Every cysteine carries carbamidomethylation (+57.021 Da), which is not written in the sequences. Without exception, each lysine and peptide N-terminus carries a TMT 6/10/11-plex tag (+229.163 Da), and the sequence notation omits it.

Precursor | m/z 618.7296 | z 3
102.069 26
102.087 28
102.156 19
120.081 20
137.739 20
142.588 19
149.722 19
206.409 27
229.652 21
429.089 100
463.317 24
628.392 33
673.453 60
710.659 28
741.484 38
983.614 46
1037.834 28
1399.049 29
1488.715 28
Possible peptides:
  LGLDILEVVPISK (90%)
Chemical formula: C81[13C]8H154N16[15N]2O23; Error: +1.4 ppm; Intensity explained: 33%; Source protein: Probable ATP-dependent RNA helicase DHX40 (Dhx40, Q5XI69)
What each peak is: 463.317 -> y2; 628.392 -> b4; 673.453 -> y4; 741.484 -> b5; 983.614 -> b7

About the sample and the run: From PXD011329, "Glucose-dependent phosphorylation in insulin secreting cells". Source species: Rattus norvegicus. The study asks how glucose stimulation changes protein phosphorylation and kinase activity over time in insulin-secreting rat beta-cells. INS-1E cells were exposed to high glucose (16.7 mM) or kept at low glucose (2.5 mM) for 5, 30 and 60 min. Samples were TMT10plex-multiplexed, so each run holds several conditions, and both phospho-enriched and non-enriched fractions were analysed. Recorded for this sample: strain: INS-1E; material: cell lysate; medium: Krebs-Ringer bicarbonate HEPES buffer; multiplexed conditions: high glucose 16.7 mM and low glucose 2.5 mM at 5, 30 and 60 min. Proteins were subjected to digestion with trypsin. Acquisition was done on LTQ Orbitrap Elite.